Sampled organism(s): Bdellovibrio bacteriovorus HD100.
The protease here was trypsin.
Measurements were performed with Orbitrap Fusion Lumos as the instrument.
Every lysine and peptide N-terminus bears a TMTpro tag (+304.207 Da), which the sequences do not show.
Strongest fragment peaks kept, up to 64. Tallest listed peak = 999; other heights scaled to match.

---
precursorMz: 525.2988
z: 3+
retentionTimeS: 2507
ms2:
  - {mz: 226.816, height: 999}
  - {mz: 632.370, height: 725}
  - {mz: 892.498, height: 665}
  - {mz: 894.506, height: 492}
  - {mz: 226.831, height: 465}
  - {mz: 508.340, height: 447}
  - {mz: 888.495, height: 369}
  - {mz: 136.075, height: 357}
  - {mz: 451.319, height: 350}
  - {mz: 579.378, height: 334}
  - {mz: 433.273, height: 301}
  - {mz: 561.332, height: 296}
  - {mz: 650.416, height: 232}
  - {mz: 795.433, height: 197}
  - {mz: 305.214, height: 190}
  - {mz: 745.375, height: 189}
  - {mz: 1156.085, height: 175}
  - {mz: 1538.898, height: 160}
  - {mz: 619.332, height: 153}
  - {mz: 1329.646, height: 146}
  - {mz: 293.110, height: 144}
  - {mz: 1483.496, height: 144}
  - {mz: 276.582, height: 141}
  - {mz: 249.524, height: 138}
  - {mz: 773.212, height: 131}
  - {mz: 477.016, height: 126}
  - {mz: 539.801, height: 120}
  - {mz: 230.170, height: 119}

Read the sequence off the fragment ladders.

The precursor's neutral mass is 1572.875 Da, given m/z 525.2988 and charge 3+.

The y ladder begins at 19.018 (water plus a proton) and is read from the C-terminus:
y1 451.319: +432.301 = K(+304.21)
y2 508.340: +57.021 = G
y3 579.378: +71.038 = A
y4 650.416: +71.038 = A
The whole peptide (MH+) lies 923.47 above the last y ion, matching residues not identified by this step

The b-ion series, read from the N-terminus, with a start of 1.007 (one proton):
b1 433.273: +432.266 = Q with the terminal +304.21
b2 561.332: +128.059 = Q
b3 632.370: +71.038 = A
b4 795.433: +163.063 = Y

Between the cleavages of b 795.433 and y 650.416, by the precursor mass: 129.04 = E

The match is the peptide QQAYEAAGK. Its calculated mass is 1572.876 Da.

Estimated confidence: 99%
Ions assigned: y1 (451.319); y2 (508.340); y3 (579.378); y4 (650.416); b1 (433.273); b2 (561.332); b3 (632.370); b4 (795.433); Y immonium (136.075); cleaved tag (305.214)